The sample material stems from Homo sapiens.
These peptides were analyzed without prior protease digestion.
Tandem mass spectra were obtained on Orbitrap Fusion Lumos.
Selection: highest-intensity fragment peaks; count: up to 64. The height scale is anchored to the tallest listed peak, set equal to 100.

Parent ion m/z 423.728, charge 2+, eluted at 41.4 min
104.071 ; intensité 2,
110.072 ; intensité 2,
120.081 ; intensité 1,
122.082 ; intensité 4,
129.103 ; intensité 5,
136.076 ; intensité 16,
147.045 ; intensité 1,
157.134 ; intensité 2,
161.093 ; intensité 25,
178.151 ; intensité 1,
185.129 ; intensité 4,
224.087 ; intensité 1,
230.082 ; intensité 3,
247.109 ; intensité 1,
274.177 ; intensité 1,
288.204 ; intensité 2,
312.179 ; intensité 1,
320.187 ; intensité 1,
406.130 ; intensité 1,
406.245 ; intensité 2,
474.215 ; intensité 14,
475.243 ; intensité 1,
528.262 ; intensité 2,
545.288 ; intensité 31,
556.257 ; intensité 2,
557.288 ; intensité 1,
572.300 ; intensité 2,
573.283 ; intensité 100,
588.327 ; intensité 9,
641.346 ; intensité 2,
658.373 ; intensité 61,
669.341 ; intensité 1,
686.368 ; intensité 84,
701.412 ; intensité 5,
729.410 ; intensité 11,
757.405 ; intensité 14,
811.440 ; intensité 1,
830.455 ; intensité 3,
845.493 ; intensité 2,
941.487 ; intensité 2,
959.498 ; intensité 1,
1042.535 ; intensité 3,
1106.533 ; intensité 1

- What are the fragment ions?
  161.093 (y(2) +AA), 274.177 (y(3) +I), 474.215 (b(4)), 573.283 (b(5) +V), 686.368 (b(6) +I), 757.405 (b(7) +A), 556.257 (b(5)-NH3), 669.341 (b(6)-NH3), 545.288 (a(5)), 658.373 (a(6)), 729.410 (a(7)), 157.134 (internal IA-CO), 185.129 (internal IA)

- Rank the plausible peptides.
  REMGVIAA, 0.99